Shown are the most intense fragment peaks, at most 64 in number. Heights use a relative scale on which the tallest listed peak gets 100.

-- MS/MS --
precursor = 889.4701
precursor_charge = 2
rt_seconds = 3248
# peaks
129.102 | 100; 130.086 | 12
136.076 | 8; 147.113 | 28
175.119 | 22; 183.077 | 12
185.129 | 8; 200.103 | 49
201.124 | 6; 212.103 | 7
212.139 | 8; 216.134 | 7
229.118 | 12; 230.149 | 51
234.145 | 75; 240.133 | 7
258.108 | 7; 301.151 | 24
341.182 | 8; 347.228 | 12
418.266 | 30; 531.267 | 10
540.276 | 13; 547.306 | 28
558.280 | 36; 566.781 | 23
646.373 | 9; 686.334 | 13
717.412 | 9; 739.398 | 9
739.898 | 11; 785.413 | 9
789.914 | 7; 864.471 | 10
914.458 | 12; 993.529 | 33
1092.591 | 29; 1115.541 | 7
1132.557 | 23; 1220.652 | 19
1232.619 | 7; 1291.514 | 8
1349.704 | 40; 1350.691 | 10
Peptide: AQTKEQVEFAVEAISK
Confidence: 99%
Could also be: nothing close
Chemical formula: C78H128N20O27 | Calculated mass: 1776.9258 Da | Precursor error: -0.1 ppm | Intensity explained: 90% | Backbone bonds with an ion: 14 of 15 | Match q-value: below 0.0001 | Protein: Myosin motor domain-containing protein (DPMN_026642, A0A9D4RDQ0) | Species: Dreissena polymorpha | Residues the ladder does not order: A1-Q2
Ions assigned:
129.102,y1-H2O
130.086,y1-NH3
147.113,y1
183.077,b2-NH3
185.129,internal AI
200.103,b2
201.124,internal IS
212.139,internal TK-H2O
216.134,y2-H2O
229.118,internal VE
230.149,internal TK
234.145,y2
258.108,internal EQ
301.151,b3
347.228,y3
418.266,y4
531.267,b9++
540.276,b5-H2O
547.306,y5
558.280,b5
566.781,b10++
646.373,y6
717.412,y7
739.398,y13++
739.898,y13++ isotope
785.413,b7
789.914,y14++
864.471,y8
914.458,b8
993.529,y9
1092.591,y10
1115.541,b10-NH3
1132.557,b10
1220.652,y11
1349.704,y12

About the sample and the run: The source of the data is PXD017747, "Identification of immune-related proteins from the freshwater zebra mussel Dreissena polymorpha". Taxon: Dreissena polymorpha. The protease here was trypsin. Instrument | Q Exactive HF.